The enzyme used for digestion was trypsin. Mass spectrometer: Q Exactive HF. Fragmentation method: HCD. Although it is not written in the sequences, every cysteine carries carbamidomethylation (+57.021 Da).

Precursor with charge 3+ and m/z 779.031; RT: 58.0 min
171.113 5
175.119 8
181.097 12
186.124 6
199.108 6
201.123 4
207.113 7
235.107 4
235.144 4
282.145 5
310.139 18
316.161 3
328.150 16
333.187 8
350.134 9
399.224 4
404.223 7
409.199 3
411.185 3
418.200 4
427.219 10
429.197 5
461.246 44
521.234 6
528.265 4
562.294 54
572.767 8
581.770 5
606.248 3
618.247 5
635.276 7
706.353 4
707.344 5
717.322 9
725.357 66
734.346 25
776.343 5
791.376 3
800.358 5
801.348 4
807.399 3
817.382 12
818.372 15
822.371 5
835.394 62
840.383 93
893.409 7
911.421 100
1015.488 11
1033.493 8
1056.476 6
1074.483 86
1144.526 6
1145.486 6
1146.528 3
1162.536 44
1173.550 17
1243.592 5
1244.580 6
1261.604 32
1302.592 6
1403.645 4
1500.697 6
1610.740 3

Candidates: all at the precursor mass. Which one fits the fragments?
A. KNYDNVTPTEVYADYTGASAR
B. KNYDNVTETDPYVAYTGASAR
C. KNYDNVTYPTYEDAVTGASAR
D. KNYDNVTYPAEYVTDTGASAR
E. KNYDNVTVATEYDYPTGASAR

Best fit: A
Compare the matched b and y ions: 23 for A, 13 for B, 11 for C, 11 for D and 11 for E.

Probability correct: 99%
Identified fragments: y9 at 911.421; y8 at 840.383; y10 at 1074.483; y7 at 725.357; b7 at 835.394; y6 at 562.294; y5 at 461.246; b10 at 1162.536; b11 at 1261.604; b6 at 734.346; int. PTE-H2O at 310.139; y11 at 1173.550; int. PTE at 328.150; b7-NH3 at 818.372; int. TP-H2O at 181.097; b7-H2O at 817.382; b9-H2O at 1015.488; int. PTEV at 427.219; int. YAD at 350.134; b6-NH3 at 717.322; b10-H2O++ at 572.767; b9 at 1033.493; y3 at 333.187; y1 at 175.119; y4 at 404.223; y9-H2O at 893.409; int. YA-CO at 207.113; b5 at 635.276; b4 at 521.234; b10-H2O at 1144.526; int. TP at 199.108; b11-NH3 at 1244.580; y12 at 1302.592; y10-H2O at 1056.476; y14 at 1500.697; b10++ at 581.770; int. TPTE at 429.197; y8-H2O at 822.371; b11-H2O at 1243.592; b5-NH3 at 618.247; int. TP-CO at 171.113; y7-H2O at 707.344; int. VTPT at 399.224; b7++ at 418.200; y13 at 1403.645; a6 at 706.353; int. YA at 235.107; int. VT at 201.123; a7 at 807.399; b7-H2O++ at 409.199; y3-NH3 at 316.161; b14 at 1610.740